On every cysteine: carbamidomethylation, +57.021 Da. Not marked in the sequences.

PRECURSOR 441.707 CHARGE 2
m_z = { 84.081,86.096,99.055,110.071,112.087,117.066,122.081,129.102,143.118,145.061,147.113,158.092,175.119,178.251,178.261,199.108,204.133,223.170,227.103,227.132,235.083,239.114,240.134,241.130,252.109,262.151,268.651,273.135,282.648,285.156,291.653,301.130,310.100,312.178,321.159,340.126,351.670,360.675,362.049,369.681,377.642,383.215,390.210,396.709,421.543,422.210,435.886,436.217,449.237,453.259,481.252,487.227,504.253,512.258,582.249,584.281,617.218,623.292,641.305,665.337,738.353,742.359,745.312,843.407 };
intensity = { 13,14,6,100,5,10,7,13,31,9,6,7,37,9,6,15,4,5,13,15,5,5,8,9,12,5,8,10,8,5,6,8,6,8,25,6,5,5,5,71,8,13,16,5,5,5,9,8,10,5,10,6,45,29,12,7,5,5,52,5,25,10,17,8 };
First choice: GSPEEAHR
Probability correct: 0.99
Not ruled out: none in contention
PTMs: none; Chemical formula: C35H55N13O14; Matched intensity: 47%; Bonds covered: 6 of 7; Source protein: Ribosome assembly protein METTL17, mitochondrial (METTL17, Q9H7H0); Organism: Homo sapiens; Precursor neutral mass: 881.399 Da
Identified fragments:
- imm(H), 110.071
- imm(R-17), 112.087
- a2, 117.066
- b2, 145.061
- y1-17, 158.092
- y1, 175.119
- int PE-28, 199.108
- int PE, 227.103
- y2, 312.178
- y6-18(2+), 360.675
- y6(2+), 369.681
- y3, 383.215
- y4, 512.258
- y5-18, 623.292
- y5, 641.305
- y6, 738.353

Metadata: Sample: Homo sapiens. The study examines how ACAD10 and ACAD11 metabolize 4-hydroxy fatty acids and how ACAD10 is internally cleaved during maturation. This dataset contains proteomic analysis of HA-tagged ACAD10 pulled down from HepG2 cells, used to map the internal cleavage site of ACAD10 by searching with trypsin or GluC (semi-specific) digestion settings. Sample details: material: cell lysate affinity pull-down; extract: anti-HA pull-down. The proteins had been digested by trypsin. Spectra were acquired by HCD fragmentation; the instrument was Orbitrap Fusion Lumos.